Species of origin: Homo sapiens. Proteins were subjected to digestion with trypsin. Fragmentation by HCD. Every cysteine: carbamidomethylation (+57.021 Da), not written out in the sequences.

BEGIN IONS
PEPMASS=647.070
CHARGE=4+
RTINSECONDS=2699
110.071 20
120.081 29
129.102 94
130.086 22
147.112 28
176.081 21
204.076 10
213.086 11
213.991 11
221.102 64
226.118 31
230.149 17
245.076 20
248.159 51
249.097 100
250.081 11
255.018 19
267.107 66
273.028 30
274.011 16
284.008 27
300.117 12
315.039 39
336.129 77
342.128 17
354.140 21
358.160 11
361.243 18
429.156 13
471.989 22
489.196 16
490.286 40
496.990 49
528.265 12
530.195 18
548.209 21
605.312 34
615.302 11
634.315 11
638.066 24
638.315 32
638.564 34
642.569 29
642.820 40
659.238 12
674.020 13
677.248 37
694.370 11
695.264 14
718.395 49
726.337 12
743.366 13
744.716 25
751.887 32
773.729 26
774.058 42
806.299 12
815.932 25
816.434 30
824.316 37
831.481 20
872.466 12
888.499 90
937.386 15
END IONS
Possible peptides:
  EHSPDEFIKDEQNKGLIDEITK (very high, 99%)
Modified residues: none; Chemical formula: C112H177N29O41; Source protein: N-myc-interactor (NMI, Q13287); Protein positions: 14-35; Protein's organism: Homo sapiens; Neutral mass: 2584.251 Da
Peaks accounted for: 249.097 -> b2-H2O, 129.102 -> y1-H2O, 888.499 -> y8, 336.129 -> b3-H2O, 267.107 -> b2, 248.159 -> y2, 718.395 -> y6, 774.058 -> y20(3+) iso1, 642.820 -> precursor-NH3(4+), 490.286 -> y4, 824.316 -> b7-H2O, 677.248 -> b6-H2O, 605.312 -> y5, 751.887 -> y13(2+), 816.434 -> y14(2+) iso1, 120.081 -> Imm-F, 642.569 -> precursor-H2O(4+), 147.112 -> y1, 773.729 -> y20(3+), 815.932 -> y14(2+), 744.716 -> y19(3+), 130.086 -> y1-NH3, 548.209 -> b5-H2O, 354.140 -> b3, 110.071 -> Imm-H, 245.076 -> int DE, 831.481 -> y7, 361.243 -> y3, 342.128 -> int PDE, 230.149 -> y2-H2O, 489.196 -> int PDEF, 695.264 -> b6, 429.156 -> int SPDE, 743.366 -> y13-NH3(2+), 674.020 -> y17(3+), 872.466 -> y15(2+), 300.117 -> int SPD, 358.160 -> int IDE, 694.370 -> y12(2+), 213.086 -> int PD